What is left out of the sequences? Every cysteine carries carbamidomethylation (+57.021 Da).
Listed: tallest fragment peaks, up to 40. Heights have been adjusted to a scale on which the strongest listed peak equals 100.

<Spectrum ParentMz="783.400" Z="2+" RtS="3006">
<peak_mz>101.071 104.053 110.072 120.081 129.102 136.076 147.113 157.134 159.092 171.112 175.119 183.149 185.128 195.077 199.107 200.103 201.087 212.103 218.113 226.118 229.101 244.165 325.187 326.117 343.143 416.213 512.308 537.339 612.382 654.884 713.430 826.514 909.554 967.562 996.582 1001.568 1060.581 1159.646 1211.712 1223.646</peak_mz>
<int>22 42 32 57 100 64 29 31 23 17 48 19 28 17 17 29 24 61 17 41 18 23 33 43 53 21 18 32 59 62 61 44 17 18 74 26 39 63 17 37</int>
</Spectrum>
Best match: NPMYSM(+15.99)ITPNILR
Confidence: probable, 90%
Mods: oxidation on M6; Molecular formula: C68H112N18O20S2; Calculated monoisotopic mass: 1564.7742 Da; Share of listed intensity explained: 51%; From protein: Complement C3 (C3, Q2UVX4); Residues: 23-35; Protein's organism: Bos taurus; Measured neutral mass: 1564.785 Da; Specificity: one end was not made by the enzyme; Residues the ladder does not order: N1-P2, S5-M6, P9-L12
Peak annotations: imm(M) 104.053, imm(Y) 136.076, y1+ 175.119, b2-NH3+ 195.077, b2+ 212.103, internal PNI 325.187, b3-NH3+ 326.117, b3+ 343.143, y5+ 612.382, y6+ 713.430, y7+ 826.514, y8-CH4SO+ 909.554, y9-CH4SO+ 996.582, y9+ 1060.581, y10-CH4SO+ 1159.646, y10+ 1223.646

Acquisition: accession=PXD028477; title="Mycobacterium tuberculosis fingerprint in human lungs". Species in the dataset: Homo sapiens and Mycobacterium tuberculosis H37Rv. Proof-of-concept study testing whether pulmonary tuberculosis can be diagnosed from exhaled breath condensate (EBC) by detecting Mycobacterium tuberculosis lipids, lipoarabinomannan and proteins. Label-free proteomics compared individual EBCs from smear-positive adult TB patients and culture- or smear-positive children with healthy adults, healthy children and adults with bacterial pneumonia, and followed some children during anti-TB treatment. Conditions of this sample: material: exhaled breath condensate; extract: total protein, trypsin digest. Digestion protease: trypsin. Source instrument: Q Exactive HF-X.